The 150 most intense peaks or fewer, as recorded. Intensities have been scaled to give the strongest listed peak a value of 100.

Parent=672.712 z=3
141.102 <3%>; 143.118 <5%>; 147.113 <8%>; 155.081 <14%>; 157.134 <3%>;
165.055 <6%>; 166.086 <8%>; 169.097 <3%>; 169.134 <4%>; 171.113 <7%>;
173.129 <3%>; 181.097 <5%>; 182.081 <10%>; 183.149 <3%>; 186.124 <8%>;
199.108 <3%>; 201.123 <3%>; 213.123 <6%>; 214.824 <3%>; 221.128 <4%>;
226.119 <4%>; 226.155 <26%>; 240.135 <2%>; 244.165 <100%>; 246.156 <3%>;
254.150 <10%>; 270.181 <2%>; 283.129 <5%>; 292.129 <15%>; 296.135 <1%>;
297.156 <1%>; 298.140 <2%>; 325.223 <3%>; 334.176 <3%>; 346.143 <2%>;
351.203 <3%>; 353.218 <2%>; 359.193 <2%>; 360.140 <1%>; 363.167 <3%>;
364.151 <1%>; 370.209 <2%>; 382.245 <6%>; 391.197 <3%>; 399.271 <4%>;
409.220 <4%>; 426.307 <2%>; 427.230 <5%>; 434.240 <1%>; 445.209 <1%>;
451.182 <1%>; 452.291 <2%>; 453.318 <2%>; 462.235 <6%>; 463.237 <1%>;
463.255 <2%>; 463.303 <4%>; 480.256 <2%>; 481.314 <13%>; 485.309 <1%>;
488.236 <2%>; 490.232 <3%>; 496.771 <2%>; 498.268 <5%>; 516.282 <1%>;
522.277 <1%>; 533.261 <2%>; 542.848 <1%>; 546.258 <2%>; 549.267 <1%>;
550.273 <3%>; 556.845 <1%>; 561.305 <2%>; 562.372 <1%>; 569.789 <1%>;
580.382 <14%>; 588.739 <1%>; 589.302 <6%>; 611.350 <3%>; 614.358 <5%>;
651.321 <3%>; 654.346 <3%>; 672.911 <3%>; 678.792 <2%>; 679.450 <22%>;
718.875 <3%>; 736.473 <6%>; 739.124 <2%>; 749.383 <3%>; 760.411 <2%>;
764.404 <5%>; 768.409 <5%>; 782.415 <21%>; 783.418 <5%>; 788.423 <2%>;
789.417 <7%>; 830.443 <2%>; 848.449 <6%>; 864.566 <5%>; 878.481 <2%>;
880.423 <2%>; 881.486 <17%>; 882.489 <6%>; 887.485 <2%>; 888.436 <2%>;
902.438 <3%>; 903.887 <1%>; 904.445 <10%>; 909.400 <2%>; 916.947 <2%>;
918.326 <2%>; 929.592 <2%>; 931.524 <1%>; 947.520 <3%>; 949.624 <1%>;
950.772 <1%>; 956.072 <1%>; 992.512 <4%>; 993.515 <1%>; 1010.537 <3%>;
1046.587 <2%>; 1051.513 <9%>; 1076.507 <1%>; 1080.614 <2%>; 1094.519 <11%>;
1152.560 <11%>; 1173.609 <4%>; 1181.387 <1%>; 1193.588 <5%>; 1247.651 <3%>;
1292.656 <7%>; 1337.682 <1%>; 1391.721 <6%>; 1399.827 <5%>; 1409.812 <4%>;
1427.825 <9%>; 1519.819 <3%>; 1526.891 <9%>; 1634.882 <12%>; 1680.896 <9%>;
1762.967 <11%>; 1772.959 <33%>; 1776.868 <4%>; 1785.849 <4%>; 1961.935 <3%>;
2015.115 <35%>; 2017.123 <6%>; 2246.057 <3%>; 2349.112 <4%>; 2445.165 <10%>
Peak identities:
147.113: y_1
244.165: y_2
359.193: y_3
490.232: y_4
589.302: y_5
789.417: y_7
904.445: y_8
1051.513: y_9
1152.560: y_10
1337.682: y_12
718.875: y_13^2+
768.409: y_14^2+
1634.882: y_15
1762.967: y_16
931.524: y_17^2+
155.081: b_2
254.150: b_3
382.245: b_4
481.314: b_5
580.382: b_6
679.450: b_7
736.473: b_8
864.566: b_9
556.845: b_11^2+
614.358: b_12^2+
1427.825: b_14
1526.891: b_15
1772.959: b_17
463.303: b_5-H2O
562.372: b_6-H2O
1409.812: b_14-H2O
226.155: a_3
453.318: a_5
1399.827: a_14
173.129: int SI-CO
186.124: int GK
201.123: int SI
325.223: int PVK
346.143: int VMD
364.151: int TFD
426.307: int VKVV
434.240: int GKTF
451.182: int TFDS
Candidate: GPVKVVVGKTFDSIVMDPK (secure)
Theoretical neutral mass: 2015.1125 Da
Explained intensity: 49%
Cleavages seen: 16 of 18
Organism: Homo sapiens
Measured neutral mass: 2015.114 Da
Order taken from the database: G1-P2, S13-I14

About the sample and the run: Species listed for the study: Homo sapiens and Human immunodeficiency virus 1. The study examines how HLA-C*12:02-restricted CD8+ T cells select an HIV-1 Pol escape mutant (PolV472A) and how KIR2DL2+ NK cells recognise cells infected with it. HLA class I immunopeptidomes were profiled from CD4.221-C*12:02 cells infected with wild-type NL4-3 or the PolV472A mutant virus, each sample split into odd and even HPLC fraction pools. Experimental condition: strain: CD4.221-C*12:02; material: B lymphoblastoid cells; treatment: HIV-1 NL4-3 PolV472A infection; genotype: virus Pol V472A mutant; time: 3 days post infection; extract: HLA class I peptides (W6/32 immunoprecipitation); fraction: even fraction pool. No enzymatic digestion preceded the measurement of these peptides. Mass spectrometer used: Q Exactive HF.